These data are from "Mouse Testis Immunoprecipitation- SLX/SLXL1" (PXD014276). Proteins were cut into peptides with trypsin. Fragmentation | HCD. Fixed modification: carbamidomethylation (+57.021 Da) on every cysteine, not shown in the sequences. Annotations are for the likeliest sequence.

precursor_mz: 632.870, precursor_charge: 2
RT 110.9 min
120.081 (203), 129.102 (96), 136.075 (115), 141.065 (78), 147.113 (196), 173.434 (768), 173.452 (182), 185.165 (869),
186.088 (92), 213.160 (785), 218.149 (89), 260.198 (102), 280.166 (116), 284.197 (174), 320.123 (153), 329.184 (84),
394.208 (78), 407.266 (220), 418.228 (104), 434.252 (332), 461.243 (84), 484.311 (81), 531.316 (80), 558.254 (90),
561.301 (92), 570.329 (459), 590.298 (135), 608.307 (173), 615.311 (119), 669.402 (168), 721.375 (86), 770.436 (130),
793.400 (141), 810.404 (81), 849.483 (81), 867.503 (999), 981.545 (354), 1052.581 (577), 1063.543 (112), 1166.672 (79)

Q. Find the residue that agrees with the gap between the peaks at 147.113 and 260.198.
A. It works out to 113.085, which fits leucine or isoleucine (L/I) (residue mass 113.084).

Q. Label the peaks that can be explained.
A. 147.113 [y1], 260.198 [y2], 407.266 [y3], 570.329 [y4], 669.402 [y5], 867.503 [y7], 434.252 [y7^2], 981.545 [y8], 1052.581 [y9], 213.160 [b2], 284.197 [b3], 129.102 [y1-18], 849.483 [y7-18], 185.165 [a2], 186.088 [int(AN)], 461.243 [int(PTVY)], 608.307 [int(PTVYF)], 120.081 [imm(F)], 136.075 [imm(Y)]

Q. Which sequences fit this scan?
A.
1. VLANPTVYFIK (confidence 0.99)

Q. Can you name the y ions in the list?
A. y1, y2, y3, y4, y5, y7, y8 and y9.

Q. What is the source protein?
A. Spermiogenesis specific transcript on the Y 2 (Ssty2, Q149W4), residues 200 to 210 (not unique: other genes encoding it, 12).